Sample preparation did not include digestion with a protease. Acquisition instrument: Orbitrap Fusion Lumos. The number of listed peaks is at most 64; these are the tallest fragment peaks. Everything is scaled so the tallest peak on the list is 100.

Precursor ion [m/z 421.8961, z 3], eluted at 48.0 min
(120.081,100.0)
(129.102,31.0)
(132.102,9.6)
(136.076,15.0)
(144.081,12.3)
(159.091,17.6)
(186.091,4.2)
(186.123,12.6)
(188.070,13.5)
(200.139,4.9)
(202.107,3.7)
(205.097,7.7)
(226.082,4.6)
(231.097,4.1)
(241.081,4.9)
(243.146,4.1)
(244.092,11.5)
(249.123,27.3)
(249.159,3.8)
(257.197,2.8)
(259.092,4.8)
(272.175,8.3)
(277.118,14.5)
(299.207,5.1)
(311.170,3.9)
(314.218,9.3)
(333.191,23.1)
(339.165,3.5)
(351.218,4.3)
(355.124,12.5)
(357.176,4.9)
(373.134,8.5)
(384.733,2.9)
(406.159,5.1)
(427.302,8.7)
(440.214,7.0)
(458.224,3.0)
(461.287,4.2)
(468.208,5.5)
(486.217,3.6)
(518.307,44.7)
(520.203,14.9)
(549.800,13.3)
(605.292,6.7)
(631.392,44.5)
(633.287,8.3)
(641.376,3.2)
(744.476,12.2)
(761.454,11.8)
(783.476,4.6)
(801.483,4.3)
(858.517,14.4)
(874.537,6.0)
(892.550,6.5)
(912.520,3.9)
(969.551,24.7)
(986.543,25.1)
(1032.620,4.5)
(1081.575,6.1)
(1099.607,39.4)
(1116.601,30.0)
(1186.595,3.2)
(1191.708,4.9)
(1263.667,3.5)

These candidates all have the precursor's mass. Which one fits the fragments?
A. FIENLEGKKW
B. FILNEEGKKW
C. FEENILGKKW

Option: C; peptide: FEENILGKKW. b and y ions that find a matching peak: 5 for A, 5 for B and 12 for C.

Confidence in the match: very strong
Peak identities:
120.081: Imm-F
518.307: y4
631.392: y5
1116.601: y9
249.123: a2
969.551: y8-18
333.191: y2
159.091: Imm-W
520.203: b4
277.118: b2
858.517: y7
549.800: y9-18^2
186.123: internal-GK
355.124: internal-EEN-18
744.476: y6
244.092: internal-EN
314.218: internal-GKK
427.302: internal-LGKK
373.134: internal-EEN
633.287: b5
205.097: y1
605.292: a5
299.207: internal-LGK
406.159: b3
357.176: internal-ENI
241.081: internal-EE-18
259.092: internal-EE
226.082: internal-EN-18
461.287: y3
231.097: internal-EE-28
486.217: internal-EENI
1263.667: precursor
339.165: internal-ENI-18
257.197: internal-KK